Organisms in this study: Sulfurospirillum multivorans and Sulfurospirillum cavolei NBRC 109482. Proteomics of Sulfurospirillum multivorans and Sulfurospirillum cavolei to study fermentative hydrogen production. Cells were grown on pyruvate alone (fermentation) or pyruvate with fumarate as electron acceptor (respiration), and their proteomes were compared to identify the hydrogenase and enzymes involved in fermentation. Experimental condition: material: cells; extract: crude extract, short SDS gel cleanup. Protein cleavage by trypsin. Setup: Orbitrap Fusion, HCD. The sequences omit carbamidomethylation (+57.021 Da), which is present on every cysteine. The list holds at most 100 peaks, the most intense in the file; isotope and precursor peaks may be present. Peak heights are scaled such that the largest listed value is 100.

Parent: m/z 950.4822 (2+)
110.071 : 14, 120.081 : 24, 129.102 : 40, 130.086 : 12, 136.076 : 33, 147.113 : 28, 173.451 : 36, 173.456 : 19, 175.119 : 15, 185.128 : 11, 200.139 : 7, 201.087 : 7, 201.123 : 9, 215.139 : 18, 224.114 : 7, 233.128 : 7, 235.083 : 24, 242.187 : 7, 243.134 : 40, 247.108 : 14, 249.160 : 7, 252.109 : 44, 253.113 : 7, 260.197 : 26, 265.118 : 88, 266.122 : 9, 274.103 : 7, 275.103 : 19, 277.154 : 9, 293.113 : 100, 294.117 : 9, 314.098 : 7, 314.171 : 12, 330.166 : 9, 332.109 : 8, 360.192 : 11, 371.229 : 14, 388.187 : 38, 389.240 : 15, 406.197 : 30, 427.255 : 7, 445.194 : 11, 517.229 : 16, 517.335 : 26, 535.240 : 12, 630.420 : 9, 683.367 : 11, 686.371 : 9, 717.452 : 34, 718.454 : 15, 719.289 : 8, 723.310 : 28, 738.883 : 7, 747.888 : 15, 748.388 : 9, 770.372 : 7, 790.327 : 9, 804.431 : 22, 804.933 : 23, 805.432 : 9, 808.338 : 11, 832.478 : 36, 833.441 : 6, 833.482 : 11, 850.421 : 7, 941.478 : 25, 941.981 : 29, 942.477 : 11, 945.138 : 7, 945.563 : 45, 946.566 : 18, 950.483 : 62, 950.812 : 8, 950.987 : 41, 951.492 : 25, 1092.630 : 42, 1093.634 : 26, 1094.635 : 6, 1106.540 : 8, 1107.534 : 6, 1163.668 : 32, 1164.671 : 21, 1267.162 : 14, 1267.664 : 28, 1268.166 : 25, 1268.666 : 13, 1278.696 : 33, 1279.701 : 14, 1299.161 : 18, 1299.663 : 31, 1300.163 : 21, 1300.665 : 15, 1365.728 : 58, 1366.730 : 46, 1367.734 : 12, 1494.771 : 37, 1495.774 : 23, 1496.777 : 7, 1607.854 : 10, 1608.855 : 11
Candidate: EYLESDAFLDSLKELK (prob. 0.70); EYLESDAFLDSLKEIK (prob. 0.25)
Neutral mass: 1898.950 Da
Fragment assignments, assuming the first: 120.081 -> imm. F | 129.102 -> y1-18 | 130.086 -> y1-17 | 136.076 -> imm. Y | 147.113 -> y1 | 201.123 -> int SL | 215.139 -> int LE-28 | 242.187 -> y2-18 | 243.134 -> int LE | 249.160 -> int YL-28 | 260.197 -> y2 | 265.118 -> a2 | 266.122 -> a2 M+1 | 274.103 -> int SDA | 275.103 -> b2-18 | 277.154 -> int YL | 293.113 -> b2 | 294.117 -> b2 M+1 | 314.098 -> int ESD-18 | 330.166 -> int LES | 332.109 -> int ESD | 371.229 -> y3-18 | 388.187 -> b3-18 | 389.240 -> y3 | 406.197 -> b3 | 445.194 -> int LESD | 517.229 -> b4-18 | 517.335 -> y4 | 535.240 -> b4 | 630.420 -> y5 | 683.367 -> y12^2+ | 717.452 -> y6 | 718.454 -> y6 M+1 | 719.289 -> b6-18 | 738.883 -> y13-18^2+ | 747.888 -> y13^2+ | 748.388 -> y13^2+ M+1 | 790.327 -> b7-18 | 804.431 -> y14^2+ | 804.933 -> y14^2+ M+1 | 805.432 -> y14^2+ M+2 | 808.338 -> b7 | 832.478 -> y7 | 833.482 -> y7 M+1 | 941.478 -> precursor-18^2+ | 941.981 -> precursor-18^2+ M+1 | 942.477 -> precursor-18^2+ M+2 | 945.563 -> y8 | 946.566 -> y8 M+1 | 950.483 -> precursor^2+ | 950.987 -> precursor^2+ M+1 | 951.492 -> precursor^2+ M+2 | 1092.630 -> y9 | 1093.634 -> y9 M+1 | 1094.635 -> y9 M+2 | 1163.668 -> y10 | 1164.671 -> y10 M+1 | 1278.696 -> y11 | 1279.701 -> y11 M+1 | 1365.728 -> y12 | 1366.730 -> y12 M+1 | 1367.734 -> y12 M+2 | 1494.771 -> y13 | 1495.774 -> y13 M+1 | 1496.777 -> y13 M+2 | 1607.854 -> y14 | 1608.855 -> y14 M+1